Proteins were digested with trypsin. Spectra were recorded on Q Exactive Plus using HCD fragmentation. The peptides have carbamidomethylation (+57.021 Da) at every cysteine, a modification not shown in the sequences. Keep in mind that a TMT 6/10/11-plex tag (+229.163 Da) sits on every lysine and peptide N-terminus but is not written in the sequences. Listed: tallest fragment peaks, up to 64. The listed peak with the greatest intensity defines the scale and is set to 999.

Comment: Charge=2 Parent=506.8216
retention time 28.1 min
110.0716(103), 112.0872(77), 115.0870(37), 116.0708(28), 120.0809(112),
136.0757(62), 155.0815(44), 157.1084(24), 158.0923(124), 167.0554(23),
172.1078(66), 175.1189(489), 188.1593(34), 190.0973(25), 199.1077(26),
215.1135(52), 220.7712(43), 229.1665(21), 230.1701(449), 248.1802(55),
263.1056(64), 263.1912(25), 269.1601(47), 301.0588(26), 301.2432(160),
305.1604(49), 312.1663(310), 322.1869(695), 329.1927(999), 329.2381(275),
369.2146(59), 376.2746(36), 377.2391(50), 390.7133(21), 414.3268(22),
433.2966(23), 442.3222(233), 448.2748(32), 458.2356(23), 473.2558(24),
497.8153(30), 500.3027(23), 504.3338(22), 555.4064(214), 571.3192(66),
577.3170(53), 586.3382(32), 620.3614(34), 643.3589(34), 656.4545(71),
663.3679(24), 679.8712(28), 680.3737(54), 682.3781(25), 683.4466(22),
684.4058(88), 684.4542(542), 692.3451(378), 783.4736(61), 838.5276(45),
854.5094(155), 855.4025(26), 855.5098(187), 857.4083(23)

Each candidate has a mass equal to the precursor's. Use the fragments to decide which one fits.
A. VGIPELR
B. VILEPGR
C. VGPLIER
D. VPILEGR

The answer is B. b and y ions matched: 4 for A, 10 for B, 4 for C and 4 for D.

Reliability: firm
Marked peaks:
* 175.1189 = y1
* 329.1927 = y3
* 458.2356 = y4
* 571.3192 = y5
* 684.4058 = y6
* 329.2381 = b1
* 442.3222 = b2
* 555.4064 = b3
* 684.4542 = b4
* 838.5276 = b6
* 157.1084 = y1-18
* 158.0923 = y1-17
* 215.1135 = y2-17
* 312.1663 = y3-17
* 301.2432 = a1
* 414.3268 = a2
* 656.4545 = a4
* 497.8153 = precursor-18^2+
* 155.0815 = PG internal
* 112.0872 = immonium R-17
* 230.1701 = cleaved tag